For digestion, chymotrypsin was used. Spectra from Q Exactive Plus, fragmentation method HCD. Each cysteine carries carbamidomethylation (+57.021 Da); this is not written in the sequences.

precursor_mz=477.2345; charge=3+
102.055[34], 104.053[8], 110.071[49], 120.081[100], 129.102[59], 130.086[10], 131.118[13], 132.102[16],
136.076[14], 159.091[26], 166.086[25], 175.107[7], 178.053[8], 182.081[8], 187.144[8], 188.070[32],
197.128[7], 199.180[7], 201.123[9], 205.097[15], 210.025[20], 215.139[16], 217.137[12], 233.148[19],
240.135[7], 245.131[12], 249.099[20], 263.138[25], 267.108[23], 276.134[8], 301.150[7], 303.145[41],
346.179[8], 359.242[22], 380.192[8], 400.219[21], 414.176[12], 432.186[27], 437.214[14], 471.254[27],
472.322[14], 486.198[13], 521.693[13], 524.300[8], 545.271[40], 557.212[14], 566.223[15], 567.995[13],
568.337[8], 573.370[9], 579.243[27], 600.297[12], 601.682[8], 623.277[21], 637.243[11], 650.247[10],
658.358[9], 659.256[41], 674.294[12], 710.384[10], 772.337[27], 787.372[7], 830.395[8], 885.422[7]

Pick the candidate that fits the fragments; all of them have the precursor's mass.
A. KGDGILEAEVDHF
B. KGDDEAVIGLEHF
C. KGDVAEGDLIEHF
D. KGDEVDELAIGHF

C, namely KGDVAEGDLIEHF. Matched b and y fragment ions: 4 for A, 6 for B, 12 for C and 3 for D.

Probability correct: 99%
Interpreted peaks:
- 120.081: imm. F
- 110.071: imm. H
- 303.145: y(2)
- 545.271: y(4)
- 102.055: imm. E
- 432.186: y(3)
- 772.337: b(8)
- 471.254: b(5)
- 166.086: y(1)
- 400.219: b(4)
- 414.176: y(3)-H2O
- 600.297: b(6)
- 658.358: y(5)
- 830.395: y(7)
- 380.192: int IEH
- 301.150: b(3)
- 885.422: b(9)